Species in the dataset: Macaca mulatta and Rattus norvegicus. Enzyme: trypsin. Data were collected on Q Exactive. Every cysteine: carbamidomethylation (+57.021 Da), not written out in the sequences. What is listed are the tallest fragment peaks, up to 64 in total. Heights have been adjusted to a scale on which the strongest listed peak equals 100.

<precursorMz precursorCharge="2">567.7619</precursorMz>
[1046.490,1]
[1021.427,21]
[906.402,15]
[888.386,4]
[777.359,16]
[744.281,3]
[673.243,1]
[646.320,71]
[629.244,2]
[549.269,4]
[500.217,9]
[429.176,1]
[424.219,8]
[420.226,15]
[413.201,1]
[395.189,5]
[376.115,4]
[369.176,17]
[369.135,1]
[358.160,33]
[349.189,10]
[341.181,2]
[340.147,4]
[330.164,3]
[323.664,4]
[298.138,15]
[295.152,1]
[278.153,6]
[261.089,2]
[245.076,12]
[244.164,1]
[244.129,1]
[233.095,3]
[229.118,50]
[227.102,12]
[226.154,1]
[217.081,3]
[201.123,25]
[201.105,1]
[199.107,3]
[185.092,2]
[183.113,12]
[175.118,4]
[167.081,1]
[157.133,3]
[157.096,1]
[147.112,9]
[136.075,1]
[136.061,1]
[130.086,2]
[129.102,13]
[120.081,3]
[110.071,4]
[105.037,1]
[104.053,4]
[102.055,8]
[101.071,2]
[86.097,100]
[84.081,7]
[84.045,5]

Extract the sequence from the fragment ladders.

For the precursor at m/z 567.7619 in charge state 2+, the neutral mass is 1133.509 Da.

y ions read from the C-terminal end; the starting point is water plus a proton (19.018):
y1 147.112: +128.094 = K
y2 278.153: +131.041 = M
y3 349.189: +71.036 = A
y4 420.226: +71.037 = A
y5 549.269: +129.043 = E
y6 646.320: +97.051 = P
y7 777.359: +131.039 = M
y8 906.402: +129.043 = E
y9 1021.427: +115.025 = D
MH+ minus the last y ion: 113.09 = L/I

For the b series, read from the N-terminus and start from a proton (1.007):
b2 229.118: +228.111 = a gap, perhaps D + L/I, or E + V, or M + P
b3 358.160: +129.042 = E

Matched peptide: IDEMPEAAMK. Calculated mass: 1133.510 Da. Note that the steps do not separate L from I.

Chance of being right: 0.99
What each peak is: 86.10 (imm(L/I)), 646.32 (y6), 229.12 (b2), 358.16 (b3), 201.12 (a2), 1021.43 (y9), 369.18 (int PEAA), 777.36 (y7), 420.23 (y4), 906.40 (y8), 298.14 (int PEA), 129.10 (y1-H2O), 227.10 (int PE), 245.08 (int DE), 349.19 (y3), 147.11 (y1), 500.22 (int PEAAM), 102.06 (imm(E)), 84.08 (imm(K-NH3)), 278.15 (y2), 84.05 (imm(E-H2O)), 323.66 (y6 2+), 104.05 (imm(M)), 888.39 (y8-H2O), 376.12 (int DEM), 549.27 (y5), 340.15 (b3-H2O), 199.11 (int PE-CO), 233.10 (int EM-CO), 330.16 (a3), 217.08 (int DE-CO), 261.09 (int EM), 130.09 (y1-NH3), 429.18 (int MPEA)